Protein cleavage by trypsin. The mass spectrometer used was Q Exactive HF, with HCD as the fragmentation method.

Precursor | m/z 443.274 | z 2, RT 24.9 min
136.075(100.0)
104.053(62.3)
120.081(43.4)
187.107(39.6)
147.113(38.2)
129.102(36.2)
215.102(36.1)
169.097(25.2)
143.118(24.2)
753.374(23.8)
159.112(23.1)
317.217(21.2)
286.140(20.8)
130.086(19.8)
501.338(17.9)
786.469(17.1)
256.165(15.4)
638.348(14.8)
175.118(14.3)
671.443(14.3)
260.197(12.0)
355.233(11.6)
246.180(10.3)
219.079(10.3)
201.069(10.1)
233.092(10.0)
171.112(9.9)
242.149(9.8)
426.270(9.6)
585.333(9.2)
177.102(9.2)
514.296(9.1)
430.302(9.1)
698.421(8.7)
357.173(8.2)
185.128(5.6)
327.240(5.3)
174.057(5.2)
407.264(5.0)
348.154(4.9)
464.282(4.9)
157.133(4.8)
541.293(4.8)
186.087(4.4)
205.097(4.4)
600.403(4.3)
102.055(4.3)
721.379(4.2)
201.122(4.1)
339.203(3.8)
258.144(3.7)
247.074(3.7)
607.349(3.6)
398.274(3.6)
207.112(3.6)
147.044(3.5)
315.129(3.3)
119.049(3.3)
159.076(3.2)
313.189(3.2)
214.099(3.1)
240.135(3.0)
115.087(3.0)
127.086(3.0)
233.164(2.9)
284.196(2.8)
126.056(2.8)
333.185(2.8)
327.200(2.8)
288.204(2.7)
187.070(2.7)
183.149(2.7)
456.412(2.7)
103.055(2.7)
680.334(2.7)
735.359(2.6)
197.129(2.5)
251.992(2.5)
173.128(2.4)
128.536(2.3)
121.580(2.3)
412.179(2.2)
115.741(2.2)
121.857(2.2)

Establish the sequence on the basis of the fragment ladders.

The neutral mass is 884.533 Da for the 2+ precursor at m/z 443.274.

y series, reading in from the C-terminus, initial value water plus a proton (19.018):
y1 147.113: +128.095 = K
y2 246.180: +99.067 = V
y3 317.217: +71.037 = A
y4 430.302: +113.085 = L/I
y5 501.338: +71.036 = A
y6 600.403: +99.065 = V
y7 671.443: +71.040 = A
y8 786.469: +115.026 = D
Remaining mass between the last y ion and MH+: 99.07 = V

b series | from N-terminus | start H+ (1.007):
b2 215.102: +214.095 = a gap, perhaps D + V
b3 286.140: +71.038 = A

The peptide that matches is VDAVALAVK, with a calculated mass of 884.533 Da. The mass differences alone cannot distinguish L from I.

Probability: 99%
Assigned peaks: 129.102 y1-18 | 130.086 y1-17 | 147.113 y1 | 187.107 a2 | 215.102 b2 | 242.149 internal AVA | 246.180 y2 | 256.165 internal ALA | 258.144 a3 | 284.196 internal VAL | 286.140 b3 | 317.217 y3 | 355.233 internal AVAL | 357.173 internal DAVA | 430.302 y4 | 501.338 y5 | 600.403 y6 | 671.443 y7 | 786.469 y8